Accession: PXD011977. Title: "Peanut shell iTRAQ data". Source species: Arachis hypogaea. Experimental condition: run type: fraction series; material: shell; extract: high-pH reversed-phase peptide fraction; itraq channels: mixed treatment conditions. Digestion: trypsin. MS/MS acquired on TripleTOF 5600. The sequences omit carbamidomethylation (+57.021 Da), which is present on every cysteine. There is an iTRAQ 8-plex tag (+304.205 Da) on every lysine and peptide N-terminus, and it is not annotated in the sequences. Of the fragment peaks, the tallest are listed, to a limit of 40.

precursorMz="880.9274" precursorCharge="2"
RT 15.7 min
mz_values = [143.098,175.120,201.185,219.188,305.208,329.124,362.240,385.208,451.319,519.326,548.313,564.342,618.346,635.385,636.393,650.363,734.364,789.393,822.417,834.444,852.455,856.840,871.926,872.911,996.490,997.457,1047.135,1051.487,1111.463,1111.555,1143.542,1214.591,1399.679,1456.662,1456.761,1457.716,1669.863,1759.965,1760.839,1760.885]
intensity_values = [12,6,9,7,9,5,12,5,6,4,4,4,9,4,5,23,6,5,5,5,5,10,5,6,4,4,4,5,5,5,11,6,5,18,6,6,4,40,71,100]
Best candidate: GNAAFSSGDYAAAVR
How sure: near certain
Modified residues: only the fixed ones | Chemical formula: C69[13C]7H117N22[15N]O25 | Precursor mass error: -22.3 ppm | Matched intensity: 44%
Assigned peaks: 175.120 y1 | 362.240 b1 | 519.326 a3 | 618.346 b4 | 650.363 y6 | 822.417 y8 | 834.444 b6-H2O | 852.455 b6 | 871.926 p-H2O^2 | 996.490 b8 | 1111.555 b9 | 1143.542 y11 | 1214.591 y12 | 1399.679 y14 | 1760.885 p